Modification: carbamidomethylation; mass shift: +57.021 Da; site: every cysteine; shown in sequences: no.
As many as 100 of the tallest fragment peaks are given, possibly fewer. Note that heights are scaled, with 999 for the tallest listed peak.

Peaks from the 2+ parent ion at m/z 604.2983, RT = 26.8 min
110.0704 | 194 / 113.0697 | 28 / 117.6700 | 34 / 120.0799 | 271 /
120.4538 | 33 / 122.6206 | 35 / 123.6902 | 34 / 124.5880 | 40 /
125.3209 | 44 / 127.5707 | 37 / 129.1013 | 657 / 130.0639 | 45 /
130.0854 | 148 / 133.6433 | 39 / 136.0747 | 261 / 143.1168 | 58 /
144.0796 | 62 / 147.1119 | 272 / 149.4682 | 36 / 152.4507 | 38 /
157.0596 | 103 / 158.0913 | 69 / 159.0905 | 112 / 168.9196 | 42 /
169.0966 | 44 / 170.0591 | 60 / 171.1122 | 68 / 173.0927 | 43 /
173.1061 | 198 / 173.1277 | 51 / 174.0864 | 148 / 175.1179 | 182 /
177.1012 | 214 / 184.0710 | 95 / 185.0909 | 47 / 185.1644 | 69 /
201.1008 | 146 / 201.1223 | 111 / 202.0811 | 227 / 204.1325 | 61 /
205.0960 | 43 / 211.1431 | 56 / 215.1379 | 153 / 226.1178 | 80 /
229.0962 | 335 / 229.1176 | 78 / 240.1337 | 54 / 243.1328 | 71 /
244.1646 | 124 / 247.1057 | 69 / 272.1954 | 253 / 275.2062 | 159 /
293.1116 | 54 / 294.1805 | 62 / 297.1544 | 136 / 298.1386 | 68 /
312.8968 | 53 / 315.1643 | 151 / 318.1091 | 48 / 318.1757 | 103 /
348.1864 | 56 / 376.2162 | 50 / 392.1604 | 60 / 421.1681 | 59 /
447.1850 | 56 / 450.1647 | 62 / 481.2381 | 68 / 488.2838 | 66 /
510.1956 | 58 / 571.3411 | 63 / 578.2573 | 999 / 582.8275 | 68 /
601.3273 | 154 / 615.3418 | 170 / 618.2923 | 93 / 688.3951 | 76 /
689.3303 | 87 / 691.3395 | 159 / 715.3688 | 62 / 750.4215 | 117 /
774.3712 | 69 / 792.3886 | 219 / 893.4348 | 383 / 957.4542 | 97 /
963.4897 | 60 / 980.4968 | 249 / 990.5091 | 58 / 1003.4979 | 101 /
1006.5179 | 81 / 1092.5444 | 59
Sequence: NSLTTLPM[Dioxidation]GGGK - 90%
Chemical formula: C49H86N14O19S | Calculated monoisotopic mass: 1206.5914 Da | Precursor error: -7.8 ppm | Share of listed intensity explained: 38% | Bonds covered: 8 of 11 | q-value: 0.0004 | Protein match: Glutamate dehydrogenase (Fjoh_0708, A5FM33) | Location: 115-126 | Taxon: Flavobacterium johnsoniae | Measured neutral mass: 1206.582 Da | Residues the ladder does not order: N1-S2, P7-M8
What each peak is: 129.1013 (y1-H2O), 130.0854 (y1-NH3), 147.1119 (y1), 174.0864 (a2), 184.0710 (b2-H2O), 202.0811 (b2), 204.1325 (y2), 297.1544 (b3-H2O), 298.1386 (b3-NH3), 315.1643 (b3), 318.1091 (int. PM[Dioxidation]G), 318.1757 (y4), 578.2573 (y6), 691.3395 (y7), 774.3712 (y8-H2O), 792.3886 (y8), 893.4348 (y9), 1006.5179 (y10)

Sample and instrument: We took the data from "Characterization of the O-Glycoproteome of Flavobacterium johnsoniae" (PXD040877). Material from Flavobacterium johnsoniae UW101 was analysed. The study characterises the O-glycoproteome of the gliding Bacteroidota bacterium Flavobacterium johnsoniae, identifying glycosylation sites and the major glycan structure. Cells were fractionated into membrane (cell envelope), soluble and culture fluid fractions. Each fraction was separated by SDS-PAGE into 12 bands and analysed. Recorded for this sample: strain: UW101; material: soluble fraction; extract: SDS-PAGE gel bands, trypsin digest. The digestion used trypsin. Note that the instrument was Orbitrap Fusion Lumos.